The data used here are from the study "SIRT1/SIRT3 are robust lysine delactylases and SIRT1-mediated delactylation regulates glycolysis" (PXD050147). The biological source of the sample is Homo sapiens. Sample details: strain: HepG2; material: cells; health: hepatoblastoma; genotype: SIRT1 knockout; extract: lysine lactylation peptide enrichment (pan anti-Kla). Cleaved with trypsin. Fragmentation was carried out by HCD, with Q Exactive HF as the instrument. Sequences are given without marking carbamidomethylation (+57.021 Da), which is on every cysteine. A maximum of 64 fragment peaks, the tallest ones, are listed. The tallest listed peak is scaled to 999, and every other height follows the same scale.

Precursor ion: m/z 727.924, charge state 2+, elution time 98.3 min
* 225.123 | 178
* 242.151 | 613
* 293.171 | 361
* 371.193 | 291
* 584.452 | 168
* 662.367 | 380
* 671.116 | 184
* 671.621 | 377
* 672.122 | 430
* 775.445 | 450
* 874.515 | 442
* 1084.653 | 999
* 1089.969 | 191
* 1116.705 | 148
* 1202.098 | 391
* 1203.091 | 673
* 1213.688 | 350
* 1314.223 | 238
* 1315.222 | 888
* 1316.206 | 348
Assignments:
m/z 662.37: y4
m/z 775.45: y5
m/z 874.52: y6
m/z 1084.65: y8
m/z 1213.69: y9
m/z 242.15: b2
m/z 371.19: b3
m/z 225.12: b2-NH3
Possible peptides:
- LQEPIVLTK(+72.02)WR	0.85
Calculated monoisotopic mass: 1453.8293 Da
Intensity explained: 46%
Bond coverage: 5 of 10
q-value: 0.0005
Protein match: Rho GTPase-activating protein 12 (ARHGAP12, Q8IWW6)
Residues: 411-421
Species: Homo sapiens
Measured neutral mass: 1453.833 Da